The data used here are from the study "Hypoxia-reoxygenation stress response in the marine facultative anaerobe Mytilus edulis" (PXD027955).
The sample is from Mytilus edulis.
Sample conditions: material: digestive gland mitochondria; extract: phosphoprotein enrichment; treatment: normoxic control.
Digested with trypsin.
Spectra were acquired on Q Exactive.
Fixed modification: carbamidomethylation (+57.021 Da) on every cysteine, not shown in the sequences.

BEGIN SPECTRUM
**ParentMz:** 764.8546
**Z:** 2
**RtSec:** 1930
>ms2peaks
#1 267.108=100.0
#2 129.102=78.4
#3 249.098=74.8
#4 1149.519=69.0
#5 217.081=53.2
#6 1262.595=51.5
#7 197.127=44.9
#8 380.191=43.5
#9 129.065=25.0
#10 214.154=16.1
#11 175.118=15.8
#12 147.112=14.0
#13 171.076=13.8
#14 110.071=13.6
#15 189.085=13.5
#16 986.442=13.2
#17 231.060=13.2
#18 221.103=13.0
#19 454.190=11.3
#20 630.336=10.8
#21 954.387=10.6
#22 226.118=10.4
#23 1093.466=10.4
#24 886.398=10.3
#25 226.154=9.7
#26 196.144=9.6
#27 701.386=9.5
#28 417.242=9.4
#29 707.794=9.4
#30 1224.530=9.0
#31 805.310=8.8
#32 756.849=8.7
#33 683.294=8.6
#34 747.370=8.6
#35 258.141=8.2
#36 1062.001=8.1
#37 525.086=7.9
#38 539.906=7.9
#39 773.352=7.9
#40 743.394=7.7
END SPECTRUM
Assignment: EHIYTSEHDELR
Match confidence: fairly high
Mods: none
Calculated monoisotopic mass: 1527.6954 Da
Error: -0.5 ppm
Intensity explained: 54%
Bonds covered: 5 of 11
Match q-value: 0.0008
Taxon: Mytilus edulis
Order not fixed by the main ion series: E1-H2, T5-D9, E10-L11
Peak labels: H immonium (110.071) | int(TS-H2O) (171.076) | y1 (175.118) | int(TS) (189.085) | int(SE) (217.081) | b2-H2O (249.098) | b2 (267.108) | b3 (380.191) | y3 (417.242) | y8 (986.442) | y9 (1149.519) | y10 (1262.595)